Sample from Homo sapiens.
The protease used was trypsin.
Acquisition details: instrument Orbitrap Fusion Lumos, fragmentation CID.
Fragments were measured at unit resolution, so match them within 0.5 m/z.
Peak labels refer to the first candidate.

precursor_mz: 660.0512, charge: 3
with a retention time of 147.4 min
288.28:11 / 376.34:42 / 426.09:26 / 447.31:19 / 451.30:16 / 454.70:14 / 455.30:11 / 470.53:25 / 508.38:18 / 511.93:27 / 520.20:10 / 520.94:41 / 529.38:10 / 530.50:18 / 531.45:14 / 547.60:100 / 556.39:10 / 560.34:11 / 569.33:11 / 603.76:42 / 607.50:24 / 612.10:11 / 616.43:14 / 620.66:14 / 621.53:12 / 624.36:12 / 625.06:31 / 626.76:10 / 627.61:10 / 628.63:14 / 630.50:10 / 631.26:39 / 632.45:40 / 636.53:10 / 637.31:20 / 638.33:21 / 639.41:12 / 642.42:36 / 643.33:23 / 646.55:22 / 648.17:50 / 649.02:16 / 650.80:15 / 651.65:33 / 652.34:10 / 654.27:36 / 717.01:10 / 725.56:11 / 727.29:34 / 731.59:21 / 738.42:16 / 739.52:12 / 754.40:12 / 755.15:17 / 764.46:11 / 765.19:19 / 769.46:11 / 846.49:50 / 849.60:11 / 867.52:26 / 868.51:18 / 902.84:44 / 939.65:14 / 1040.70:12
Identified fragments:
y2 288.28
y3 451.30
y4 508.38
y9^2+ 520.20
b9-H2O^2+ 547.60
y5 637.31
parent-H2O^3+ 654.27
y6 738.42
b13^2+ 764.46
b5 769.46
y7 867.52
b15^2+ 902.84
b7 939.65
b8 1040.70
ID: (tmt)-LLVITVATAETEGYLR - 0.99
Modified residues: a TMT 6/10/11-plex tag on the N-terminus
Chemical formula: C87[13C]4H153N20[15N]O27
Calculated mass: 1977.1349 Da
Precursor mass error: -1.6 ppm
Explained intensity: 25%
Bond coverage: 10 of 15
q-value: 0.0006
Protein: Multifunctional procollagen lysine hydroxylase and glycosyltransferase LH3 (PLOD3, O60568)
Location: 39-54
Species: Homo sapiens
Precursor neutral mass: 1977.132 Da
Order not fixed by the main ion series: L1-T5, V6-A7